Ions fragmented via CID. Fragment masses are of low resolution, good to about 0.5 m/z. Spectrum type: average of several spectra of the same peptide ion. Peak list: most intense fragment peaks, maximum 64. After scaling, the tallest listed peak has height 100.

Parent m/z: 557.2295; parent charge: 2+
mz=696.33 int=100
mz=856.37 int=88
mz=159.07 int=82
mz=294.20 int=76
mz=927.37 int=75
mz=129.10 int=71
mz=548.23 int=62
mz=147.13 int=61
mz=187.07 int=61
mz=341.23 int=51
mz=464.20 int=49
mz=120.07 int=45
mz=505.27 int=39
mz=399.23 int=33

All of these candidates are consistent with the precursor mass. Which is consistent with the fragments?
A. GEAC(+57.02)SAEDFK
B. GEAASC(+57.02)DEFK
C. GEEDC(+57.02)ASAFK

Option A.

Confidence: 0.99
Assignments:
| m/z | ion |
|---|---|
| 147.13 | y1 +K |
| 294.20 | y2 +F |
| 696.33 | y6 |
| 856.37 | y7 +C(+57.02) |
| 927.37 | y8 +A |
| 464.20 | y8²⁺ |
| 187.07 | b2 +GE |
| 505.27 | b5 +AC(+57.02)S |
| 129.10 | y1-H2O |
| 159.07 | a2 |
| 548.23 | prec-H2O²⁺ |
| 120.07 | imm F |